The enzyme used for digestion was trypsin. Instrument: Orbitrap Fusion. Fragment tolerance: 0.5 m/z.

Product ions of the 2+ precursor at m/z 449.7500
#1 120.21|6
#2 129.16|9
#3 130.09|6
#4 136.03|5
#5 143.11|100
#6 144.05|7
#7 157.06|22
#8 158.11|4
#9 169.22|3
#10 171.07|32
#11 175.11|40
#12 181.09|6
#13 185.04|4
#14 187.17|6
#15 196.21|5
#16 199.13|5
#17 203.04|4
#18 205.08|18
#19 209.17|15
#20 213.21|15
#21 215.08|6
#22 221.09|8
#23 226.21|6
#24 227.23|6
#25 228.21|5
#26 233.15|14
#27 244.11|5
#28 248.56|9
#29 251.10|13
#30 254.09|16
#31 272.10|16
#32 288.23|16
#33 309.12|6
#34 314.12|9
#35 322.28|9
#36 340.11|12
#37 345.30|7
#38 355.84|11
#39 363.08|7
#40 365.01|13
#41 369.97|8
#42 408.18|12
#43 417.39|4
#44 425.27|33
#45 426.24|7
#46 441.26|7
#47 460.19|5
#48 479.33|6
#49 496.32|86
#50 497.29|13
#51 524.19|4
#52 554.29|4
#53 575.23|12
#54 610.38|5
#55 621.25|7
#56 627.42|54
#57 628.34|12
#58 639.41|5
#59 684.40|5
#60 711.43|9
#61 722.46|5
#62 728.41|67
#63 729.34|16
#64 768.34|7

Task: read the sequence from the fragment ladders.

The precursor is at m/z 449.7500, its charge is 2+, and its neutral mass is 897.485 Da.

y series, C-terminal end first, starting from the mass of water plus a proton (19.018):
y1 175.11: +156.09 = R
y2 288.23: +113.12 = L/I
y3 425.27: +137.04 = H
y4 496.32: +71.05 = A
y5 627.42: +131.10 = M
y6 728.41: +100.99 = T
Gap from the last y ion to MH+: 170.08 = perhaps A + V, or G + L/I (order unknown)

b ladder as read from the N-terminus, with a proton (1.007) as the base:
b2 171.07: +170.06 = perhaps A + V, or G + L/I (order unknown)
b3 272.10: +101.03 = T

Reading, N- to C-terminus: [170.06 Da]TMAHLR (unresolved stretches are given as masses). Any L could be I.

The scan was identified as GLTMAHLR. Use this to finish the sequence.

170.06 Da is GL, whose residues add up to 170.106.
The whole peptide comes to 897.485 Da, against 897.485 measured.

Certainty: 99%
Matched peaks: 143.11 a2, 157.06 y1-H2O, 171.07 b2, 175.11 y1, 244.11 a3, 254.09 b3-H2O, 272.10 b3, 288.23 y2, 314.12 y5 2+, 355.84 y6-H2O 2+, 365.01 y6 2+, 408.18 y3-NH3, 425.27 y3, 426.24 y3 M+1, 479.33 y4-NH3, 496.32 y4, 497.29 y4 M+1, 610.38 y5-NH3, 627.42 y5, 628.34 y5 M+1, 711.43 y6-NH3, 728.41 y6, 729.34 y6 M+1